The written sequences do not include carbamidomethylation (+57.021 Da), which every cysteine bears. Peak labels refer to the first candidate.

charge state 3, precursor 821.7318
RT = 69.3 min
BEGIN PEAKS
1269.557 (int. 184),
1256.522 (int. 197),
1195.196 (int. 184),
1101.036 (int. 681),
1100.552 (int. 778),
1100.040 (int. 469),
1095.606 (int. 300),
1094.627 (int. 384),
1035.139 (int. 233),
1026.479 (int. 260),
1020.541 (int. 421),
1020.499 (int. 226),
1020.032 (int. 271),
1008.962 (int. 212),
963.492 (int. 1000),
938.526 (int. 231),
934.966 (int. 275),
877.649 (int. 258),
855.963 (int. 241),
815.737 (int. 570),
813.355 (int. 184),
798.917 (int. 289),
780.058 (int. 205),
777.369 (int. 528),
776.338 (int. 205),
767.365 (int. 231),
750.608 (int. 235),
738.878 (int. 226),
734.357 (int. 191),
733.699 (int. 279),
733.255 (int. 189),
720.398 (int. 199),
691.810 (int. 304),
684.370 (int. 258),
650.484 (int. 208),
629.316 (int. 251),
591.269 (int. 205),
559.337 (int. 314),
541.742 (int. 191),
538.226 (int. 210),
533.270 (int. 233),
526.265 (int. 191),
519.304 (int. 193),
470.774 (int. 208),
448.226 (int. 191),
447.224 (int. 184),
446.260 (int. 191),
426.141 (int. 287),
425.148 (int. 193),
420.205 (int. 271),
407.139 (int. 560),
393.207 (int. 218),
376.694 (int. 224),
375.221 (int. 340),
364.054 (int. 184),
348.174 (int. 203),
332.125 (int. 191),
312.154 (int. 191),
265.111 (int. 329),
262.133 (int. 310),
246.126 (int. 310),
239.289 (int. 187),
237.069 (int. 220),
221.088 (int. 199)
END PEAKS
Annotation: 375.221 [y3 +IDK]; 446.260 [y4 +A]; 559.337 [y5 +L]; 938.526 [y8 +EHI]; 519.304 [y9++ +V]; 1094.627 [y10 +G]; 684.370 [y12++ +CI]; 934.966 [y16++]; 963.492 [y17++ +G]; 1020.032 [y18++ +L]; 1100.040 [y19++ +C]; 733.699 [y19+++]; 425.148 [b3 +YTC]; 538.226 [b4 +L]; 1256.522 [b10]; 407.139 [b3-H2O]; 815.737 [precursor-H2O+++]; 1020.541 [y18++ M+1]
Candidate: YTCLGCLVECIGVEHILAIDK, very high
Mods: only the fixed ones
Precursor error: -11.0 ppm
Intensity explained: 35%
Bond coverage: 12 of 20
From protein: tRNA (32-2'-O)-methyltransferase regulator THADA (THADA, Q6YHU6)
Position in protein: 455-475
Species: Homo sapiens
Precursor neutral mass: 2462.174 Da
Residues the ladder does not order: Y1-T2, C6-E9, E14-I16, I19-K21

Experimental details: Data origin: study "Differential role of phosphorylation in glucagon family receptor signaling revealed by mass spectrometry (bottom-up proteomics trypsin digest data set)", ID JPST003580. The sample derives from Homo sapiens. Sample details: strain: FreeStyle 293-F; material: cells; treatment: vehicle (DMSO); time: 10 min. The sample was digested using trypsin.